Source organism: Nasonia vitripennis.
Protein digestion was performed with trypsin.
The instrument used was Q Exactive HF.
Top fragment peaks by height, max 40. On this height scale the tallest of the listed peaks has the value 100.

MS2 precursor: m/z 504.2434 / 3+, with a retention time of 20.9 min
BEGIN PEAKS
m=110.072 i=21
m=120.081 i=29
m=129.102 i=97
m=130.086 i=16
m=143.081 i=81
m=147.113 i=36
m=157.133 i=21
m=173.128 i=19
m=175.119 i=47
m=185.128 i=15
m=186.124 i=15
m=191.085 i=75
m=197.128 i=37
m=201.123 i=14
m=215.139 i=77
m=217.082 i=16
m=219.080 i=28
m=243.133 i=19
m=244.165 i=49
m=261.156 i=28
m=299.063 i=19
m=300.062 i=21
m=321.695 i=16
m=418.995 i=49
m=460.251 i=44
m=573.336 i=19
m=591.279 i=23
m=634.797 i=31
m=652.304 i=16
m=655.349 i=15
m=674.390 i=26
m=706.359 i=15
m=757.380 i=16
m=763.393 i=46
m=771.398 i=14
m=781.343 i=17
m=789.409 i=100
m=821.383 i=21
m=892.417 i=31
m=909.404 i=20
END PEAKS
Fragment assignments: 120.081 Imm-F, 175.119 y1, 215.139 a2, 243.133 b2, 591.279 y10^2+, 634.797 y11^2+, 652.304 y5, 781.343 y6, 909.404 y7
Call: ELSSGKQEFNTDR
Confidence in the match: 99%
PTMs: none; Elemental formula: C62H99N19O25; Calculated mass: 1509.7059 Da; Precursor error: +1.6 ppm; Matched intensity: 22%; Bond coverage: 6 of 12; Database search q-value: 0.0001; Taxon: Nasonia vitripennis; Measured neutral mass: 1509.708 Da; Residues the ladder does not order: E1-L2, S4-K6, F9-D12